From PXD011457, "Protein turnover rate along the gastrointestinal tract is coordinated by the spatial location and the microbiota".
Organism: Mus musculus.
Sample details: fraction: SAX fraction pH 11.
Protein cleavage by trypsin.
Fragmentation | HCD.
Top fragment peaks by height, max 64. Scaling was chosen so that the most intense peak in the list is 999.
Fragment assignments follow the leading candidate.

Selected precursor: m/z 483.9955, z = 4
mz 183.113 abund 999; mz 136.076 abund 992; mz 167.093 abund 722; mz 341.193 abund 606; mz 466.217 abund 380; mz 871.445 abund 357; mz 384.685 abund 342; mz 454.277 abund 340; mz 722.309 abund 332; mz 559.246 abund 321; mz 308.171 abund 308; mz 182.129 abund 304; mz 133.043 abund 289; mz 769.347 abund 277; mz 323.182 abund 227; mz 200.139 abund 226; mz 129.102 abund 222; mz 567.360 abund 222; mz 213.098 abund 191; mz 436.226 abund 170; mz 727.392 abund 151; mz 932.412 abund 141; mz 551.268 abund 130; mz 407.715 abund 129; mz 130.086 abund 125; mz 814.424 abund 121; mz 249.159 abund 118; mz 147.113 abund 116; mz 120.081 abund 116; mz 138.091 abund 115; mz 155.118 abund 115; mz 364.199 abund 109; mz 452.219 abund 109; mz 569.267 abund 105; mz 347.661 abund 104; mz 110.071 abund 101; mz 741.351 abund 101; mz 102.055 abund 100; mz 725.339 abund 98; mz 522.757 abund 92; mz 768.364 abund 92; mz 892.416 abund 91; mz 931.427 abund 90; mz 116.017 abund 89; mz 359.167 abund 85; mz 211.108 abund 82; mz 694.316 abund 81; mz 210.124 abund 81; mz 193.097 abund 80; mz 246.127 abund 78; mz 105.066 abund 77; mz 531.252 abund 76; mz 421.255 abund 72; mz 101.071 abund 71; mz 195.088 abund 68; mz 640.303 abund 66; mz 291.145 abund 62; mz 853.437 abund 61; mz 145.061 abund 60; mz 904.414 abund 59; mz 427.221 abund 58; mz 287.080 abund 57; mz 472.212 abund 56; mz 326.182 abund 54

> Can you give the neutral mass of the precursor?
Evaluating 4 × (m/z − 1.00728) gives 1931.953 Da.

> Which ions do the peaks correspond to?
- y1 +K, 147.113
- y2 +H[Carbamidomethyl], 341.193
- y3 +L, 454.277
- y4 +L, 567.360
- y5 +C[Carbamidomethyl], 727.392
- y5++, 364.199
- y6 +S, 814.424
- y6++, 407.715
- y7 +G, 871.445
- y7++, 436.226
- y1-H2O, 129.102
- y1-NH3, 130.086
- y2-H2O, 323.182
- y7-H2O++, 427.221
- b2-H2O, 210.124
- b2-NH3, 211.108
- b5-NH3, 569.267
- b6-NH3, 640.303
- b7-H2O, 768.364
- b7-NH3, 769.347
- b7-H2O++, 384.685
- b8-H2O, 931.427
- b8-NH3, 932.412
- b8-H2O++, 466.217
- b9-H2O++, 522.757
- b10-H2O++, 551.268
- a1, 101.071
- a2, 200.139
- int. GS, 145.061
- int. LH[Carbamidomethyl], 308.171
- int. SDR, 359.167
- int. LLH[Carbamidomethyl], 421.255
- int. DRAE, 472.212
- immonium E, 102.055
- immonium H, 110.071
- immonium C(cam), 133.043
- immonium Y, 136.076

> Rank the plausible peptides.
#1 QVSDRAEYLGSC[Carbamidomethyl]LLH[Carbamidomethyl]K, highly likely, 90%